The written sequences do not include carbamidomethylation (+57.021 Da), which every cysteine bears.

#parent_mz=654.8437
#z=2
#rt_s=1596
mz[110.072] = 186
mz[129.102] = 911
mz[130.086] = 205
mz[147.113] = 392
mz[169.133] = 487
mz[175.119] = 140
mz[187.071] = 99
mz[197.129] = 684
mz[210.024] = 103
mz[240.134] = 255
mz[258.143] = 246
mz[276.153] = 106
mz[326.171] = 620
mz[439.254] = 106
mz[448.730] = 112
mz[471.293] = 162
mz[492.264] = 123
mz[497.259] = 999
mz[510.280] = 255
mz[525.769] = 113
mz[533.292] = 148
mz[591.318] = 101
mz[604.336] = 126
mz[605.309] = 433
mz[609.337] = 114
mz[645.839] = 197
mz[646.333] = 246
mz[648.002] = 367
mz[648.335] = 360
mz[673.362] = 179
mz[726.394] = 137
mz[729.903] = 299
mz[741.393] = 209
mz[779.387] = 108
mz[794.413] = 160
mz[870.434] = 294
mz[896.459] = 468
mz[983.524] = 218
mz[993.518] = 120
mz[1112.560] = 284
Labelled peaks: 110.072: Imm-H, 129.102: y1-H2O, 130.086: y1-NH3, 147.113: y1, 169.133: a2, 197.129: b2, 258.143: y2-H2O, 276.153: y2, 326.171: b3, 439.254: b4, 492.264: y8++, 533.292: y4, 604.336: y5, 645.839: precursor-H2O++, 646.333: precursor-NH3++, 741.393: y6, 870.434: y7, 983.524: y8, 1112.560: y9
Ranked matches:
  [Delta:H(2)C(2)]-VAEIEHAEKEK (tentative)
Measured neutral mass: 1307.673 Da

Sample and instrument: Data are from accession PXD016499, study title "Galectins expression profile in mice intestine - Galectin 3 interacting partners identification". Species of origin: Mus musculus. Recorded for this sample: strain: C57BL/6; material: jejunum enterocytes. Protease: trypsin. For these spectra the fragmentation method was HCD.